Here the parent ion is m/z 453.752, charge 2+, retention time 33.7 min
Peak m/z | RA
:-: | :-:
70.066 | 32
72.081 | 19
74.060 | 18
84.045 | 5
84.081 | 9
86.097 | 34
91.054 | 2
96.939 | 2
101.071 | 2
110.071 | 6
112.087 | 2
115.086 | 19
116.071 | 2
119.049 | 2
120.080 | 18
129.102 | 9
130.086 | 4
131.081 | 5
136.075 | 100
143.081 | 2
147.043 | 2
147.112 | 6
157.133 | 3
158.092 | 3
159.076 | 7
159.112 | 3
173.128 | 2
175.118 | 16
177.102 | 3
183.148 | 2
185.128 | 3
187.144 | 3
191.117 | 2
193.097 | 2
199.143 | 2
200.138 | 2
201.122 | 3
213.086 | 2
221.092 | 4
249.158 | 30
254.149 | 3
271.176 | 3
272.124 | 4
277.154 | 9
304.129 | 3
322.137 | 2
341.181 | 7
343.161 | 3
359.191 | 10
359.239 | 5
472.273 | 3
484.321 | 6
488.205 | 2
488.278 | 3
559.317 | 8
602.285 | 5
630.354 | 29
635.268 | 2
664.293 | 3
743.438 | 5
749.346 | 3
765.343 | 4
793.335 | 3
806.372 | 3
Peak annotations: 84.045 is imm. E-H2O, 86.097 is imm. L/I, 112.087 is imm. R-NH3, 115.086 is int AA-CO, 136.075 is imm. Y, 143.081 is int AA, 157.133 is int LA-CO, 158.092 is y1-NH3, 175.118 is y1, 185.128 is int LA, 249.158 is a2, 271.176 is y2-NH3, 272.124 is int AAE, 277.154 is b2, 343.161 is int AAEA, 359.239 is y3, 488.278 is y4, 559.317 is y5, 630.354 is y6, 743.438 is y7
Putative peptide: YLAAEALR 99%
Molecular formula: C41H67N11O12 | Calculated mass: 905.4971 Da | Cleavages seen: 6 of 7 | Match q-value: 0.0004 | Protein match: HEAT repeat domain-containing protein (NITMOv2_1090, A0A0K2G975) | Protein positions: 280-287 | Species: Nitrospira moscoviensis | Residues whose order the peaks leave open: A6-L7

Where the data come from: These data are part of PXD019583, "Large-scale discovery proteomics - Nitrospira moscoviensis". The material is from Nitrospira moscoviensis. Experimental condition: run type: fraction series; strain: M-1; genome: NZ_CP011801.1; material: cells; medium: NOB mineral salts medium with nitrite; setting: membrane bioreactor, steady state; extract: soluble protein fraction, high pH reversed-phase fractionated; fraction: high pH fraction 3. Protein cleavage by trypsin. Which instrument? Q Exactive.